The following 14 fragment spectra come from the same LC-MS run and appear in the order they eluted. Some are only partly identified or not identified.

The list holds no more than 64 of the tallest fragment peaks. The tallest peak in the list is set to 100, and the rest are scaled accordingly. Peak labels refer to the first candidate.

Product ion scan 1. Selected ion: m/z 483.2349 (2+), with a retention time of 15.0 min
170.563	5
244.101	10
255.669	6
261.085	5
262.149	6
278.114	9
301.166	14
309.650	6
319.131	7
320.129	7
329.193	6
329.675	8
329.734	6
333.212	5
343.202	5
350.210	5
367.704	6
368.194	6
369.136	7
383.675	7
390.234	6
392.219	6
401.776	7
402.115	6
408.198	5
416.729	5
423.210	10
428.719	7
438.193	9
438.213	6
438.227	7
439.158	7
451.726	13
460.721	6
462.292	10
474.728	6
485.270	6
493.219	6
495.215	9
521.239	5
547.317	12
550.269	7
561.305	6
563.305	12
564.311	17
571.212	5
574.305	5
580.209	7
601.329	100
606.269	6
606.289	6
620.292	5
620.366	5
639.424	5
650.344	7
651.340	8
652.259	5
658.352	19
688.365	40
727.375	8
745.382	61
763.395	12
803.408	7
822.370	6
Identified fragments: 333.212: y3 +VSK | 601.329: y6 +PGN | 301.166: y6++ | 688.365: y7 +S | 745.382: y8 +G | 278.114: b2 +(+57.02)-YG | 727.375: y8-H2O | 474.728: prec-NH3++ | 368.194: PGNV internal
Assignment: (+57.02)-YGSPGNVSK
Probability correct: 0.85
Other contenders: something unlisted (0.15)
Formula: C41H64N12O15
Error: -6.4 ppm
Order not shown by the fragments: P4-N6, V7-K9

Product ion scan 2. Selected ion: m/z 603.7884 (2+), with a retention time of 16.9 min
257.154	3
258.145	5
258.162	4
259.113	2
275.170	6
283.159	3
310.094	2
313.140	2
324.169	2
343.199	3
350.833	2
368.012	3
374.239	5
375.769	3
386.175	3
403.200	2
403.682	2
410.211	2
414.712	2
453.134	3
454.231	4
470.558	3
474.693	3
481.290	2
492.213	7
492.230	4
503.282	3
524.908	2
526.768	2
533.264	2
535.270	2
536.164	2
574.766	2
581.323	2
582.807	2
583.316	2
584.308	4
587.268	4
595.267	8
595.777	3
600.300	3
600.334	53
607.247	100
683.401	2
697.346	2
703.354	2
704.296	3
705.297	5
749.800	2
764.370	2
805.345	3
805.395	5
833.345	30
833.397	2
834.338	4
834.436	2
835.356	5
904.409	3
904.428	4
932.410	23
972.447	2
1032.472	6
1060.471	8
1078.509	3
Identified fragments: 275.170: y2 +QK | 374.239: y3 +V | 503.282: y4 +E | 600.334: y5 +P | 492.213: b3 +(+57.02)-RYD | 607.247: b4 +D | 704.296: b5 +P | 833.345: b6 +E | 932.410: b7 +V | 1060.471: b8 +Q | 258.145: y2-NH3 | 583.316: y5-NH3 | 697.346: y6-H2O | 805.345: a6 | 904.409: a7 | 1032.472: a8 | 595.267: prec-NH3++ | 454.231: PEVQ internal
Assignment: (+57.02)-RYDDPEVQK
Probability correct: 0.65
Other contenders: RYD(+57.02)DPEVQK (0.05); something unlisted (0.30)
These differ only in where the modification sits.

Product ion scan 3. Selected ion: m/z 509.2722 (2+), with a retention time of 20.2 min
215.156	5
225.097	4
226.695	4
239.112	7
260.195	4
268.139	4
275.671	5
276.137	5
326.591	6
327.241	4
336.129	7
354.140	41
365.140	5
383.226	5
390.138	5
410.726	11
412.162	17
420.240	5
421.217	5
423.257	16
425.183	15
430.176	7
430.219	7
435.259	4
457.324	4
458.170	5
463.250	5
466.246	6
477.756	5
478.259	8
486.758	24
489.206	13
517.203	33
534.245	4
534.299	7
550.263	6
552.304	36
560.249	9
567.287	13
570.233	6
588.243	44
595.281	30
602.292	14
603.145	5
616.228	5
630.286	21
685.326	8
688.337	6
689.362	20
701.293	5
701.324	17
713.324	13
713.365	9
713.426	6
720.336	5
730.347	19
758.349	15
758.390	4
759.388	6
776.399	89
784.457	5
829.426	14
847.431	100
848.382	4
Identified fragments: 260.195: y2 +LK | 423.257: y3 +Y | 552.304: y4 +E | 689.362: y5 +H | 776.399: y6 +S | 847.431: y7 +A | 466.246: b4 | 595.281: b5 +E | 758.349: b6 +Y | 534.299: y4-H2O | 268.139: y4-NH3++ | 758.390: y6-H2O | 829.426: y7-H2O | 567.287: a5 | 730.347: a6 | 225.097: SH internal | 336.129: SHE-H2O internal | 354.140: SHE internal | 517.203: SHEY internal
Assignment: (+57.02)-LASHEYLK
Probability correct: 0.85
Other contenders: something unlisted (0.15)
Formula: C46H72N12O14
Error: +0.7 ppm
Order not shown by the fragments: L7-K8

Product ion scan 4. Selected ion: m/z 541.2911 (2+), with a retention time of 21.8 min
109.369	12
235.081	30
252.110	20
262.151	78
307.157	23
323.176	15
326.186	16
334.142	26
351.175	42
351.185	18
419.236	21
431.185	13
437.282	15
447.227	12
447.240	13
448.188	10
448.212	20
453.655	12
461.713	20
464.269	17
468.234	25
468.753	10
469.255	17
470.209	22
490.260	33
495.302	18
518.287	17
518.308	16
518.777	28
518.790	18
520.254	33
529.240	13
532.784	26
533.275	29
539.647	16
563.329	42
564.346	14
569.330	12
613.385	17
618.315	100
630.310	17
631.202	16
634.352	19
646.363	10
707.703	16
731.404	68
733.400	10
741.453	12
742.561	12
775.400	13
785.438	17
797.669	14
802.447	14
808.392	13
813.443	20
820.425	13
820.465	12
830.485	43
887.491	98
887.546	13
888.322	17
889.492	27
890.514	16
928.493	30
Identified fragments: 262.151: y2 +SR | 448.212: y4 +AD | 618.315: y6 +VA | 731.404: y7 +I | 830.485: y8 +V | 887.491: y9 +G | 252.110: b2 +(+57.02)-HG | 351.175: b3 +V | 464.269: b4 +I | 563.329: b5 +V | 820.425: b8 +AAD | 431.185: y4-NH3 | 813.443: y8-NH3 | 532.784: prec-NH3++
Assignment: (+57.02)-HGVIVAADSR
Probability correct: 0.80
Other contenders: H(+57.02)GVIVAADSR (0.10)
These differ only in where the modification sits.

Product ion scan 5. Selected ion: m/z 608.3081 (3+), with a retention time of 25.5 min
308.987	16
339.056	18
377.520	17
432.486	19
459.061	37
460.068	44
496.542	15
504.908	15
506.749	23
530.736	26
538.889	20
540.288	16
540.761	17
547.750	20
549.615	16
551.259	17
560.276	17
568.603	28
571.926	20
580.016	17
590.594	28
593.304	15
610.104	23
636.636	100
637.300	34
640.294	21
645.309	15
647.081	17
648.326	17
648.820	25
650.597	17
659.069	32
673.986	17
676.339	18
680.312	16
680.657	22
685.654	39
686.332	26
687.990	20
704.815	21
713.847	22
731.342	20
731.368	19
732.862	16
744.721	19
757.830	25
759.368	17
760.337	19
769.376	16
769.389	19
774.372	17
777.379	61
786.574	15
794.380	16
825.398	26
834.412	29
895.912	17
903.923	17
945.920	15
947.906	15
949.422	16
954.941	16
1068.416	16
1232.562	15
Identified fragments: 648.326: y10++ | 777.379: y12++ +EE | 825.398: y13-NH3++
Assignment: (+57.02)-VLEENQEHYHIVQK
Probability correct: 0.35
Other contenders: FLYSELMKYNSQTAK (0.05); something unlisted (0.60)
More than one sequence is compatible with the scan.

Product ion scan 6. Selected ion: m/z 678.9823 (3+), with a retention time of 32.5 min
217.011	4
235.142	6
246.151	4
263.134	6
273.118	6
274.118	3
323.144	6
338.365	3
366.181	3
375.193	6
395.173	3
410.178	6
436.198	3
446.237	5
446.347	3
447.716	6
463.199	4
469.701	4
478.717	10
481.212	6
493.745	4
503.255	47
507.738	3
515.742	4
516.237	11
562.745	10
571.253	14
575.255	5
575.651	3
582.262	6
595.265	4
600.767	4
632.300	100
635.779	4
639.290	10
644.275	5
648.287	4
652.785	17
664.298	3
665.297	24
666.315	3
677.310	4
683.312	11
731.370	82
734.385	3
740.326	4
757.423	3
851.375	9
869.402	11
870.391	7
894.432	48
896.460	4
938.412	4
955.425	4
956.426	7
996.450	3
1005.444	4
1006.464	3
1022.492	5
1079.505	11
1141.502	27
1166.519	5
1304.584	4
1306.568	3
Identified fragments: nothing assigned
Assignment: no peptide assigned

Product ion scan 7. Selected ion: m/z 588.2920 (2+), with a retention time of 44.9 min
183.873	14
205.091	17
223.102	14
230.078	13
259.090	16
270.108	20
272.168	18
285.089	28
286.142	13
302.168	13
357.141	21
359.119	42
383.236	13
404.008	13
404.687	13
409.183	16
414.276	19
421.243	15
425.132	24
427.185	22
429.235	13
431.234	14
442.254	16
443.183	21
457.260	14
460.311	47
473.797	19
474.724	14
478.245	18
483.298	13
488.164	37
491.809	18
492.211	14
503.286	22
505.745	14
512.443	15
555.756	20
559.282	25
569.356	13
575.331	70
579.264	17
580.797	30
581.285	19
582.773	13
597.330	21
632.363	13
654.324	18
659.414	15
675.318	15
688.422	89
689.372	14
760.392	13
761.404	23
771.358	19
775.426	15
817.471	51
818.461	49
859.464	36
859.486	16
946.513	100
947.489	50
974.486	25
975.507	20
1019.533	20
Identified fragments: 460.311: y4 | 575.331: y5 +D | 688.422: y6 +L | 817.471: y7 +E | 946.513: y8 +E | 230.078: b2 +(+57.02)-GD | 359.119: b3 +E | 488.164: b4 +E | 429.235: LDSL internal
Assignment: (+57.02)-GDEELDSLIK
Probability correct: 0.75
Other contenders: something unlisted (0.25)

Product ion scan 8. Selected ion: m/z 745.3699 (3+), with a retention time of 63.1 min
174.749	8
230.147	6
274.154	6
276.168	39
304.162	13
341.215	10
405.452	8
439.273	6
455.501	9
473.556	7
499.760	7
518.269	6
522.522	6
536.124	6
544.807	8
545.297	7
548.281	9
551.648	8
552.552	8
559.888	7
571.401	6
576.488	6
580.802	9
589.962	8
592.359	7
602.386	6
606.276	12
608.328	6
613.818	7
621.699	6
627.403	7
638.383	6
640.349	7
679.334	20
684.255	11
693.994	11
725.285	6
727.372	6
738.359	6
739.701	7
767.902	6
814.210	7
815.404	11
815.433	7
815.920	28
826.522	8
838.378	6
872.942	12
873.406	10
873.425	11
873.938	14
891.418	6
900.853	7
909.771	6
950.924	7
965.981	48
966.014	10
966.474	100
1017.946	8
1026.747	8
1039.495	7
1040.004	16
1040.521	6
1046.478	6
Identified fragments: 679.334: y7 | 815.433: y16++ | 872.942: y17++ +D | 965.981: y18++ +W | 1039.495: y19++ +F | 304.162: b2 +(+57.02)-VF | 276.168: a2 | 739.701: prec-NH3+++ | 966.474: y18++ isotope | 1040.004: y19++ isotope
Assignment: (+57.02)-VFWDPSVNLFGHVGSTTASR
Probability correct: 0.30
Other contenders: something unlisted (0.70)

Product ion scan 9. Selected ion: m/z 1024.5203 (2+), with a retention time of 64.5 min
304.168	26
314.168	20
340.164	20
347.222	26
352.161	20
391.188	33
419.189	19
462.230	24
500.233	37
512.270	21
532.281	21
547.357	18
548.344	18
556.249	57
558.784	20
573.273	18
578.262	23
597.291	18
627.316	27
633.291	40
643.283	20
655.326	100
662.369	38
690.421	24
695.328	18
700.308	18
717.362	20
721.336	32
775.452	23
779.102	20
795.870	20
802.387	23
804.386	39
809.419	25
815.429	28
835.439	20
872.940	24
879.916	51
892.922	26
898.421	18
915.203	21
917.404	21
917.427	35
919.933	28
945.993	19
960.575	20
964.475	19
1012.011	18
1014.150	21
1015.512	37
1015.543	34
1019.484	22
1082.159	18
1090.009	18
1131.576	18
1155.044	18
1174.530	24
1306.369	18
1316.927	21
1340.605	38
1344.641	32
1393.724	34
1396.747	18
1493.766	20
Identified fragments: 662.369: y6 | 775.452: y7 +I | 1393.724: y12 | 815.429: y14++ +HV | 872.940: y15++ +D | 304.168: b2 +(+57.02)-FV | 419.189: b3 +D | 556.249: b4 +H | 655.326: b5 +V | 802.387: b6 +F | 917.404: b7 +D | 1174.530: b9 +EQ | 892.922: b15-H2O++ | 1015.512: prec-H2O++ | 352.161: VDH internal
Assignment: (+57.02)-FVDHVFDEQVIDSLTVK
Probability correct: 0.70
Other contenders: something unlisted (0.30)

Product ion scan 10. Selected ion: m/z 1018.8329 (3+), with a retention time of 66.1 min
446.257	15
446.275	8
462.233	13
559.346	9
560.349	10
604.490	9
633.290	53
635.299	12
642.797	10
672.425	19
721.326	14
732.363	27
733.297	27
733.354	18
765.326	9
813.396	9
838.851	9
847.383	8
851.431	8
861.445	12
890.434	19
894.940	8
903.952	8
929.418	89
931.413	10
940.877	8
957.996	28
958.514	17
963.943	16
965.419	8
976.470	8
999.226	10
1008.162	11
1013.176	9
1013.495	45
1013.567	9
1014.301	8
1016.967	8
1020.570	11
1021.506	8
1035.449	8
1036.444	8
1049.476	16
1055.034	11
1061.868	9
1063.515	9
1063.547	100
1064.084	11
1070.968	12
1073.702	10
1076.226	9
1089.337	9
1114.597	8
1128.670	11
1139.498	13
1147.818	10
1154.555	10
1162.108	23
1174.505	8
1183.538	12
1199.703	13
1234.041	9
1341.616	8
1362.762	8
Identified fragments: 446.257: y4 | 559.346: y5 +L | 672.425: y6 +I | 957.996: y17++ | 1063.547: y20++ +PGG | 733.297: b6 | 929.418: b8 +PV | 847.383: b16++ | 1070.968: b20++ | 1055.034: y20-NH3++ | 838.851: b16-NH3++ | 1183.538: b22-NH3++ | 1013.176: prec-NH3+++
Assignment: M(+15.99)ADHYVPVPGGPNNNNYANVELILDIAK
Probability correct: 0.30
Other contenders: MADH(+15.99)YVPVPGGPNNNNYANVELILDIAK (0.10); something unlisted (0.60)
These differ only in where the modification sits.

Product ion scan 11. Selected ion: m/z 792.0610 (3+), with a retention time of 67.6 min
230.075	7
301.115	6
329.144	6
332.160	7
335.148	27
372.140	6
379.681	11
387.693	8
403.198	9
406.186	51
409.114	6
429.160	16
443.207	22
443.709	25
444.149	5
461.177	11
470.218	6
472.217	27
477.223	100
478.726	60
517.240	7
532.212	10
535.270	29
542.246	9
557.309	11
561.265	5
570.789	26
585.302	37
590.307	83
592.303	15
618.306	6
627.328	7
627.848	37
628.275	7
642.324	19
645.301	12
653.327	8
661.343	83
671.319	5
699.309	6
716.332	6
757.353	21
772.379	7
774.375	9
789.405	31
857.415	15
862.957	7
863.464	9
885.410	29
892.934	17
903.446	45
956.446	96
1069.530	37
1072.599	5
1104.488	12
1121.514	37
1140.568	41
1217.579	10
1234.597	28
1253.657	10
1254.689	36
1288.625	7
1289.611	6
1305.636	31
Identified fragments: 403.198: y5 | 517.240: y6 +N | 645.301: y7 +Q | 857.415: y17++ | 661.343: b8 | 772.379: b16++ | 628.275: y7-NH3 | 716.332: y14-NH3++ | 1121.514: y23-H2O++
Assignment: GGVSGFGVPPASM(+15.99)RRAADQNGGGGR
Probability correct: 0.35
Other contenders: something unlisted (0.65)

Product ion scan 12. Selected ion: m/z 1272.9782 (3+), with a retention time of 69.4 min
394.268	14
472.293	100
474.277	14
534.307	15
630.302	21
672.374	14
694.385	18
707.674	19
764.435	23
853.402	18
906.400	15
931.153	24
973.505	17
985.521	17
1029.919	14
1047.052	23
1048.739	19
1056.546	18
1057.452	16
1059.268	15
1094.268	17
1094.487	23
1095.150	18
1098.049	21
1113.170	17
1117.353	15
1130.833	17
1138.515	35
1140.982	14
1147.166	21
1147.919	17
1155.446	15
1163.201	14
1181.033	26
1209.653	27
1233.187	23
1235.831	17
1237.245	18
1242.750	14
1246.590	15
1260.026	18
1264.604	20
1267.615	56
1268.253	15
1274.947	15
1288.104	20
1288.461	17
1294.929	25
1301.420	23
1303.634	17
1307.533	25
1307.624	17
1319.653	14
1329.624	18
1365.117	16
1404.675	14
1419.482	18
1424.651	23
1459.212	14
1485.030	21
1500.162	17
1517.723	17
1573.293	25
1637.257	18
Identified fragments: 472.293: y4 | 672.374: y6 +EA | 1319.653: y11 | 853.402: y14++ +QEE | 764.435: b7 | 1459.212: b27++ | 1517.723: y28-H2O++ | 1047.052: b21-H2O++
Assignment: LLISHEAPLTGGFASEISSTVQEEC(+57.02)FLNLEAPISR selected as M+1
Probability correct: 0.45
Other contenders: something unlisted (0.55)

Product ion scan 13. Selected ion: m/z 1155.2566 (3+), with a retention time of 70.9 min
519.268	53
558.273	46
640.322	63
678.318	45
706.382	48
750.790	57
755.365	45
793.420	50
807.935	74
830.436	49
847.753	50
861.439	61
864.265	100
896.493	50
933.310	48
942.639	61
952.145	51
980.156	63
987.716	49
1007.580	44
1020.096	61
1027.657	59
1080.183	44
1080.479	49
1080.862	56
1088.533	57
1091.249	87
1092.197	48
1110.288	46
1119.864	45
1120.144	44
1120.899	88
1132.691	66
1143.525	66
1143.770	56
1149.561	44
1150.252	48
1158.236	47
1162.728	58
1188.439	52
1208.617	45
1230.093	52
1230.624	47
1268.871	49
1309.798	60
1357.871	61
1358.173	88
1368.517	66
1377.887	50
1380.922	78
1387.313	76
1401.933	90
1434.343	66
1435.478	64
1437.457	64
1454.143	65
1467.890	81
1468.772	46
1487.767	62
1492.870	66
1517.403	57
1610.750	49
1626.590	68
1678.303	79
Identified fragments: 830.436: y7 | 1230.093: y22++ | 706.382: b6 | 793.420: b7 +S | 1610.750: y29-NH3++ | 1149.561: prec-NH3+++
Assignment: LLSYQTSLVSDGETWHVM(+15.99)GISSLLPSLEAWK
Probability correct: 0.30
Other contenders: something unlisted (0.70)

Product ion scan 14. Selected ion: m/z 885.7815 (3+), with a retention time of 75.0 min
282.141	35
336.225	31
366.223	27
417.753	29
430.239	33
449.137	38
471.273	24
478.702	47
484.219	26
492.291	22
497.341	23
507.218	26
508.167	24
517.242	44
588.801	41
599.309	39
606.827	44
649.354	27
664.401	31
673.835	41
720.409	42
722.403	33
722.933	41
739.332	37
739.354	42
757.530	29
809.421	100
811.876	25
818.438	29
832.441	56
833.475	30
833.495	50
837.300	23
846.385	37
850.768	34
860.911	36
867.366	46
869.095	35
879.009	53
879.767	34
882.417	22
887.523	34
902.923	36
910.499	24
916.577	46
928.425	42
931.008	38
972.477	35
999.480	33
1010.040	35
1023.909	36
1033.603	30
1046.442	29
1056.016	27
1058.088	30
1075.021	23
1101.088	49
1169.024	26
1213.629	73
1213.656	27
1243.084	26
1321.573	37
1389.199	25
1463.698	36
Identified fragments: nothing assigned
Assignment: no reliable match

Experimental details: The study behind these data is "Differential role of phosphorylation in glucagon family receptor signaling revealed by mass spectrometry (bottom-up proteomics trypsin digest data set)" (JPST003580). Sample origin: Homo sapiens. FreeStyle 293-F lysates; anti-FLAG (or streptavidin) enrichment on AssayMap Bravo; reduction, alkylation, trypsin/Lys-C digest; nanoElute C18 80 min gradient on timsTOF Pro, DDA-PASEF and DIA-PASEF; Mascot search and Skyline quantification. Sample details: strain: FreeStyle 293-F; material: cells; treatment: vehicle (DMSO); time: 10 min. Protein digestion was performed with trypsin.